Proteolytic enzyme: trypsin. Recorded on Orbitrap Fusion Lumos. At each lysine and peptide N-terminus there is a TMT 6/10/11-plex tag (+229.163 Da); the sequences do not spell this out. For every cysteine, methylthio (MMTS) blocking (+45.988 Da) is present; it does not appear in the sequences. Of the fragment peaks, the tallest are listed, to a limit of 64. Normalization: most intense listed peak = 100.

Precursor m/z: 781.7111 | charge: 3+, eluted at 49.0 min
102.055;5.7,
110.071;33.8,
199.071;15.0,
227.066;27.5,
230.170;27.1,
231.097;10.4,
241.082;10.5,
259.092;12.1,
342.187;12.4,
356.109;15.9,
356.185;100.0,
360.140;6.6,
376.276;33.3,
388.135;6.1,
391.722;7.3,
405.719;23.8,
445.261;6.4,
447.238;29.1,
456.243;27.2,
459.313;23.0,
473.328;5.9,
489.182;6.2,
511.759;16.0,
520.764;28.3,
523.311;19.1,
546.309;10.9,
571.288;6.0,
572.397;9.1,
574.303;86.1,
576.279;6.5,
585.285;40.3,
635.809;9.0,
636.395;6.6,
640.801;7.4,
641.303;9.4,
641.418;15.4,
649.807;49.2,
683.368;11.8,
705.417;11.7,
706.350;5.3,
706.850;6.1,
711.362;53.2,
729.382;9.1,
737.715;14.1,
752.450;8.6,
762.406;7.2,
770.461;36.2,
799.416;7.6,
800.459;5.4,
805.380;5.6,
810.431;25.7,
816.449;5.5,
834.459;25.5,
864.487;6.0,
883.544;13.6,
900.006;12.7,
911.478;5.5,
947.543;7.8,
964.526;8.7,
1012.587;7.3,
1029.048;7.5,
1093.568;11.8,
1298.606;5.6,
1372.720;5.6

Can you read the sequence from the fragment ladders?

The 3+ precursor at m/z 781.7111 corresponds to a neutral mass of 2342.111 Da.

y series, C-terminal residue first, counted from water plus a proton (19.018):
y1 376.276: +357.258 = K(+229.16)
y2 523.311: +147.035 = M(+15.99)
y3 636.395: +113.084 = L/I
From the last y ion to the intact peptide (MH+): 1706.72 = an unread stretch

Start at 1.007 (a proton) and follow the b series from the N-terminus:
b ion 445.261: +444.254 = a gap consistent with N + T, or Q + S, after taking off the terminal +229.16
b ion 574.303: +129.042 = E
b ion 711.362: +137.059 = H
b ion 810.431: +99.069 = V
b ion 911.478: +101.047 = T
b ion 1298.606: +387.128 = an unread stretch

Joining the ladders at b 1298.606 and y 636.395: 409.13 = an unread stretch

Reading, N- to C-terminus: {444.254}EHVT{387.128}{409.13}LM(ox)K (unresolved stretches are given as masses). Any L could be I.

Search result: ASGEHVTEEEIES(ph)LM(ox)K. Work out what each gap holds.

The gap of 444.254 is (tmt)-ASG, calculated 444.254.
The gap of 387.128 is EEE, calculated 387.128.
The gap of 409.13 is IES(ph), calculated 409.125.
Whole peptide: calculated 2342.112 Da, measured 2342.111.

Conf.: almost certain
Ions assigned:
* 102.055 = imm(E)
* 110.071 = imm(H)
* 230.170 = cleaved tag
* 231.097 = int. TE
* 241.082 = int. EE-H2O
* 259.092 = int. EE
* 356.185 = b5++
* 360.140 = int. TEE
* 376.276 = y1+
* 388.135 = int. EEE
* 405.719 = b6++
* 445.261 = b3+
* 447.238 = b7-H2O++
* 456.243 = b7++
* 459.313 = y2-CH4SO+
* 489.182 = int. TEEE
* 511.759 = b8-H2O++
* 520.764 = b8++
* 523.311 = y2+
* 546.309 = a4+
* 572.397 = y3-CH4SO+
* 574.303 = b4+
* 576.279 = b9-H2O++
* 585.285 = b9++
* 636.395 = y3+
* 640.801 = b10-H2O++
* 641.303 = b10-H2O++ iso1
* 649.807 = b10++
* 683.368 = a5+
* 705.417 = y4-H3PO4+
* 706.350 = b11++
* 706.850 = b11++ iso1
* 711.362 = b5+
* 805.380 = b13-H3PO4++
* 810.431 = b6+
* 834.459 = y5-H3PO4+
* 911.478 = b7+
* 947.543 = y6-H3PO4+
* 1298.606 = b10+